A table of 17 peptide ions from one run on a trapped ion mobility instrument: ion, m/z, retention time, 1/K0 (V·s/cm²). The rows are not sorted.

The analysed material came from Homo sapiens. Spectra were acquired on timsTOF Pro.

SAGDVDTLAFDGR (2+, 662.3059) RT 49.6 min; 1/K0 = 0.942
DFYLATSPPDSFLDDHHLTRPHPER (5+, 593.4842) RT 61.8 min; 1/K0 = 0.877
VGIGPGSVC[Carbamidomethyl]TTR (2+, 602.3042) RT 36.4 min; 1/K0 = 0.915
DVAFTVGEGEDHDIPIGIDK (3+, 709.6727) RT 70.0 min; 1/K0 = 0.890
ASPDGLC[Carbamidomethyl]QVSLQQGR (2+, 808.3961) RT 44.2 min; 1/K0 = 1.037
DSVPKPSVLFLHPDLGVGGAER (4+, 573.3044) RT 71.8 min; 1/K0 = 0.903
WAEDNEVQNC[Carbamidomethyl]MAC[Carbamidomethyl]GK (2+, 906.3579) RT 40.9 min; 1/K0 = 1.036
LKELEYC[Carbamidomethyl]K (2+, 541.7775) RT 24.6 min; 1/K0 = 0.885
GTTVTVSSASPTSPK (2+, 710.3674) RT 30.1 min; 1/K0 = 1.004
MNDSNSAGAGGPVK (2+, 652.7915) RT 18.1 min; 1/K0 = 0.920
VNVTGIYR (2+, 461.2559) RT 37.5 min; 1/K0 = 0.781
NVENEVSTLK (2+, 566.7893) RT 35.3 min; 1/K0 = 0.886
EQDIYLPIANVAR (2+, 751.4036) RT 71.4 min; 1/K0 = 1.023
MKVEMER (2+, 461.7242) RT 19.4 min; 1/K0 = 0.822
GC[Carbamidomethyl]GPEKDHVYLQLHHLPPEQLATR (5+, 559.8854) RT 46.0 min; 1/K0 = 0.875
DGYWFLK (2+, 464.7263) RT 71.7 min; 1/K0 = 0.788
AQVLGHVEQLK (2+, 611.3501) RT 33.9 min; 1/K0 = 0.973